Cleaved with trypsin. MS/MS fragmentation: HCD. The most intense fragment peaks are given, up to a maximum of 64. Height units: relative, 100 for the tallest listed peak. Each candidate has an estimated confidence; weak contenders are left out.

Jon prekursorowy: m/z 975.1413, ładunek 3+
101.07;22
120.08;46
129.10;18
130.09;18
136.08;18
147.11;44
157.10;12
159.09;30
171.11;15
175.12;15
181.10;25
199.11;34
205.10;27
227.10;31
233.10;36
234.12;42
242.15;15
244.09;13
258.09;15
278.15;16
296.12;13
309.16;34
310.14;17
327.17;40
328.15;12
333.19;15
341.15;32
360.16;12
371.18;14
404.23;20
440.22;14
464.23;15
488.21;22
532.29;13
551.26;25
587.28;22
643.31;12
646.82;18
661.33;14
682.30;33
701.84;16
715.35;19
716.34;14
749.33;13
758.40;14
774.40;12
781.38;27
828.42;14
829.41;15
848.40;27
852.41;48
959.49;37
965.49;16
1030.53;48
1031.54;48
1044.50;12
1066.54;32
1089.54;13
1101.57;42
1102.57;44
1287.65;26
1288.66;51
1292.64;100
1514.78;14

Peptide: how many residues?
The peptide has 25 residues.

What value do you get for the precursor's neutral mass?
Using (m/z − 1.00728) × 3, the mass is 2922.402 Da.

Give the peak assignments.
1292.64 y11 | 852.41 y7 | 120.08 Imm-F | 147.11 y1 | 234.12 a2 | 327.17 internal-PTQ | 309.16 internal-PTQ-H2O | 682.30 y5 | 341.15 internal-PDQ | 1066.54 y9 | 159.09 Imm-W | 781.38 y6 | 848.40 b7 | 551.26 y4 | 587.28 internal-PDQFV | 488.21 internal-FPDQ | 101.07 Imm-Q | 715.35 internal-PDQFVQ | 129.10 y1-H2O | 646.82 y11++ | 130.09 y1-NH3 | 310.14 internal-PET-H2O | 701.84 y12-H2O++ | 278.15 y2 | 965.49 y8 | 464.23 y3 | 749.33 b6 | 1089.54 b9 | 360.16 internal-FPD | 328.15 internal-PET

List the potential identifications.
NFPDQFVQITDPTQPETIAVMSWMK (prob. 99%)
Probably mixed in: TMLDSLWAAGQELQAWK/2 at m/z 974.49, with 233.10 b2 | 333.19 y2 | 404.23 y3 | 532.29 y4 | 661.33 b6 | 959.49 y8 | 1030.53 y9 | 1101.57 y10 | 1287.65 y11